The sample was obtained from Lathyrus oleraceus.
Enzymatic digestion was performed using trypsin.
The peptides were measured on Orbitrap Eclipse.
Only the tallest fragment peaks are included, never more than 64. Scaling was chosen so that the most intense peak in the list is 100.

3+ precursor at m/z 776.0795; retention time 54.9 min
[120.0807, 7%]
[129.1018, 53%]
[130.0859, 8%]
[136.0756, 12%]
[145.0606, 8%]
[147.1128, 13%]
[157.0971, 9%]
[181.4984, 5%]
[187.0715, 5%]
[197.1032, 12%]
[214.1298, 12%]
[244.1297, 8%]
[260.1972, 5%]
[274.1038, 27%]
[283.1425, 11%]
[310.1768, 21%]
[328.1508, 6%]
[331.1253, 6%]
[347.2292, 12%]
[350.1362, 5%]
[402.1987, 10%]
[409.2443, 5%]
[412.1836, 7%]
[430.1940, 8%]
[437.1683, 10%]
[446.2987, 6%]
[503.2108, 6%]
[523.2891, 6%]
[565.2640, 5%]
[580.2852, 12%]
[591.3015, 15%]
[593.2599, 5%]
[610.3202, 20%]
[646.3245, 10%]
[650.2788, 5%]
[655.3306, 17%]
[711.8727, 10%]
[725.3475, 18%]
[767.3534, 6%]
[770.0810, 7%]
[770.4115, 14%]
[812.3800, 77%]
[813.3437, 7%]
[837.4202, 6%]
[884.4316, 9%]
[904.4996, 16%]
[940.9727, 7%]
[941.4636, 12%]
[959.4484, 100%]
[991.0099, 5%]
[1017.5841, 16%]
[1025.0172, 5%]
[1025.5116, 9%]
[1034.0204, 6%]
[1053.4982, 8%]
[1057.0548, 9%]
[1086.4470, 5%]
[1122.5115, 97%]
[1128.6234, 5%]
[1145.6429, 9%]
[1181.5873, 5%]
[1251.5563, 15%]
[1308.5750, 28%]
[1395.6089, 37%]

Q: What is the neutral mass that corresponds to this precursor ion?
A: From (m/z − 1.00728) × 3 we get 2325.217 Da.

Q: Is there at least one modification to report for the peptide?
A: No, there is none to report.

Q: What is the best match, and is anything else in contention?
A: GRPPGDKESEKQIEESIVSLK [0.99]

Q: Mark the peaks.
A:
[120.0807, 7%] ?
[129.1018, 53%] y1-H2O
[130.0859, 8%] y1-NH3
[136.0756, 12%] ?
[145.0606, 8%] ?
[147.1128, 13%] y1
[157.0971, 9%] ?
[181.4984, 5%] ?
[187.0715, 5%] ?
[197.1032, 12%] b2-NH3
[214.1298, 12%] b2
[244.1297, 8%] ?
[260.1972, 5%] y2
[274.1038, 27%] ?
[283.1425, 11%] ?
[310.1768, 21%] ?
[328.1508, 6%] ?
[331.1253, 6%] ?
[347.2292, 12%] y3
[350.1362, 5%] ?
[402.1987, 10%] ?
[409.2443, 5%] ?
[412.1836, 7%] ?
[430.1940, 8%] ?
[437.1683, 10%] ?
[446.2987, 6%] y4
[503.2108, 6%] ?
[523.2891, 6%] ?
[565.2640, 5%] ?
[580.2852, 12%] b6
[591.3015, 15%] b11++
[593.2599, 5%] ?
[610.3202, 20%] ?
[646.3245, 10%] b12-H2O++
[650.2788, 5%] ?
[655.3306, 17%] b12++
[711.8727, 10%] b13++
[725.3475, 18%] ?
[767.3534, 6%] ?
[770.0810, 7%] parent-H2O+++
[770.4115, 14%] parent-NH3+++
[812.3800, 77%] ?
[813.3437, 7%] ?
[837.4202, 6%] b8
[884.4316, 9%] b16++
[904.4996, 16%] y8
[940.9727, 7%] b17++
[941.4636, 12%] ?
[959.4484, 100%] ?
[991.0099, 5%] ?
[1017.5841, 16%] y9
[1025.0172, 5%] b19-H2O++
[1025.5116, 9%] b19-NH3++
[1034.0204, 6%] b19++
[1053.4982, 8%] b10
[1057.0548, 9%] y19++
[1086.4470, 5%] ?
[1122.5115, 97%] ?
[1128.6234, 5%] y10-NH3
[1145.6429, 9%] y10
[1181.5873, 5%] b11
[1251.5563, 15%] ?
[1308.5750, 28%] ?
[1395.6089, 37%] ?
Probable second peptide in the scan: GVSGEYFSDSNVYK, charge 2, m/z 776.35; its peaks: b2 157.0971, b3 244.1297, y2 310.1768, y3 409.2443, b5 430.1940, y4 523.2891, b6 593.2599, y5 610.3202, y6 725.3475, y7 812.3800, y8 959.4484, y9 1122.5115, y10 1251.5563, y11 1308.5750, y12 1395.6089